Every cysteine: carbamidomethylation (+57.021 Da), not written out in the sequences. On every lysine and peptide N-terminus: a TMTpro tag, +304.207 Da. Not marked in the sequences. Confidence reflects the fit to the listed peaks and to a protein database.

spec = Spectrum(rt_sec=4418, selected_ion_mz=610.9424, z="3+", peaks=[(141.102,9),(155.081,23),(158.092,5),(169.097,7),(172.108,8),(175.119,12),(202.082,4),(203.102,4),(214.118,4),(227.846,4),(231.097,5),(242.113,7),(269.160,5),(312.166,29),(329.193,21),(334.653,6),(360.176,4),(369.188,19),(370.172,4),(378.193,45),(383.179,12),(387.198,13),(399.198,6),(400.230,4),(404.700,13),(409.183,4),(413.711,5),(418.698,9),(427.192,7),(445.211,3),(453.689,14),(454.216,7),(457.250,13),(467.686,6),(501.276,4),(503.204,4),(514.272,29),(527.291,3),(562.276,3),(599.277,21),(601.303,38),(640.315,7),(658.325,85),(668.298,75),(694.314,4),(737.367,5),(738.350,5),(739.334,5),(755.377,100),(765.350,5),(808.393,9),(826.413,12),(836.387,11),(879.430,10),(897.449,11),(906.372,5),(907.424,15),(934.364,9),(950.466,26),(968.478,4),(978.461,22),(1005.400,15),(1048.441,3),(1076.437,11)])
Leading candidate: not identified
Observed mass: 1829.805 Da

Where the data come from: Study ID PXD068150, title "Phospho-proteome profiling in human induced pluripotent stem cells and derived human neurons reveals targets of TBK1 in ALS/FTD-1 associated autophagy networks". Organism of origin: Homo sapiens. Recorded for this sample: method: TMTpro 18-plex, Orbitrap HCD MS2. Protein digestion was performed with trypsin. Ion dissociation was performed by HCD.